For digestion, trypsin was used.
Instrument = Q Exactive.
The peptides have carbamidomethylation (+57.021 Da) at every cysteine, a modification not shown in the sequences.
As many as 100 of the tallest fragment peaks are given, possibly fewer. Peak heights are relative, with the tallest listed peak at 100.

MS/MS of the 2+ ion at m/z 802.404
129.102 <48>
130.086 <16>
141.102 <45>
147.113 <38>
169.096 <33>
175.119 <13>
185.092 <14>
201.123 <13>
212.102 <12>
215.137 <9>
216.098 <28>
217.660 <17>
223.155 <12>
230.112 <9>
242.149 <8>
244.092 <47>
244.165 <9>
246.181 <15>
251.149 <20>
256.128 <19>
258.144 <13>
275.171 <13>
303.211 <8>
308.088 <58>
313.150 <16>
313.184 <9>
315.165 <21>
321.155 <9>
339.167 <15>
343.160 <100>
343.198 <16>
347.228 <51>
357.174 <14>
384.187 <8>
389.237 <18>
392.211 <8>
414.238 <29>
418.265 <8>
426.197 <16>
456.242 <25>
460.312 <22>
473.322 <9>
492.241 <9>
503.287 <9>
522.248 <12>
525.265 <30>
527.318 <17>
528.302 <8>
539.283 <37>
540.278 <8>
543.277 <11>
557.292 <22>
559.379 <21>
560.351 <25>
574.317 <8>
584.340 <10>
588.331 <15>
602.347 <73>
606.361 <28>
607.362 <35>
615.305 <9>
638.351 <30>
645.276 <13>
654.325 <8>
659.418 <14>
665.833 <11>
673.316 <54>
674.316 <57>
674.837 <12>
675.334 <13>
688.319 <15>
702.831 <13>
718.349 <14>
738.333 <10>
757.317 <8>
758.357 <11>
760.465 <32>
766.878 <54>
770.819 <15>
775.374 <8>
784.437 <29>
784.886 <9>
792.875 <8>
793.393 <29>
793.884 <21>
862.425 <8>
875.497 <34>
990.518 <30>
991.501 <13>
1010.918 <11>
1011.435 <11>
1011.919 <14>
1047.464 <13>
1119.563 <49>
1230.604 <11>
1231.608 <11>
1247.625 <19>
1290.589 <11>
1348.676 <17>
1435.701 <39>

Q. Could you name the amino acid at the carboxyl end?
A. Lysine, i.e. K.

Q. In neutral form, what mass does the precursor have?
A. In daltons, 1602.793, from (m/z − 1.00728) × 2.

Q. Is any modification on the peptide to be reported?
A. None to report.

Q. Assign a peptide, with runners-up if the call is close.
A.
- APSTQEDDTVSGIRK	99%

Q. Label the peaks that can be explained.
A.
y14 2+: 766.878
y10: 1119.563
y1-H2O: 129.102
a2: 141.102
y13: 1435.701
y1: 147.113
y8: 875.497
b2: 169.096
y7: 760.465
y9: 990.518
prec-H2O 2+: 793.393
y5: 560.351
prec-NH3 2+: 793.884
y11: 1247.625
b3: 256.128
y12: 1348.676
y1-NH3: 130.086
b4-H2O: 339.167
y13 2+: 718.349
y6: 659.418
b4: 357.174
y12 2+ isotope: 675.334
internal SGI: 258.144
y12 2+: 674.837
y11-NH3 isotope: 1231.608
y11-NH3: 1230.604
y12-H2O 2+: 665.833
y14-NH3 2+: 758.357
y4: 473.322
y11-H2O 2+: 615.305
y2: 303.211